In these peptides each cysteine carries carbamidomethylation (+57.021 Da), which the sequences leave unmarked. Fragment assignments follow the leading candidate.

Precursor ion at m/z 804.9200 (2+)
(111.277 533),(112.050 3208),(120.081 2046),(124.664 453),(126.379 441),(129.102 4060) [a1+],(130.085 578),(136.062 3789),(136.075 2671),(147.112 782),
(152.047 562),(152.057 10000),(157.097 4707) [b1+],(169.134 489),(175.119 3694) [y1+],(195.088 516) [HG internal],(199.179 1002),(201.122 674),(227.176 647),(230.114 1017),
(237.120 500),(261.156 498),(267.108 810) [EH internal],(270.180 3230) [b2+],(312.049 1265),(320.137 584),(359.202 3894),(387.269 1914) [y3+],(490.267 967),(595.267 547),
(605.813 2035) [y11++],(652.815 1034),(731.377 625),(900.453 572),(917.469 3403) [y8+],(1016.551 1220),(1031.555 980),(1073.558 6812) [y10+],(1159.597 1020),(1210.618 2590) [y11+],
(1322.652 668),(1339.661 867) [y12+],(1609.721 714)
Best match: (carb)-LIEHGVNTAEDLVR
Probability correct: 0.99
Elemental formula: C68H113N21O24 | Mass error: -0.8 ppm | Matched intensity: 44% | Backbone bonds with an ion: 7 of 13 | From protein: Cytokine receptor-like factor 3 (CRLF3, Q8IUI8) | Position in protein: 98-111

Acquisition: Organism(s): Homo sapiens. Conditions of this sample: material: lung tissue; clinical group: lung squamous cell carcinoma tumor; method: label-free LC-MS/MS, Q Exactive, basic reversed-phase fractionation; fraction: bRPLC fraction 05. Proteolysis was carried out with trypsin. Fragmentation type: HCD.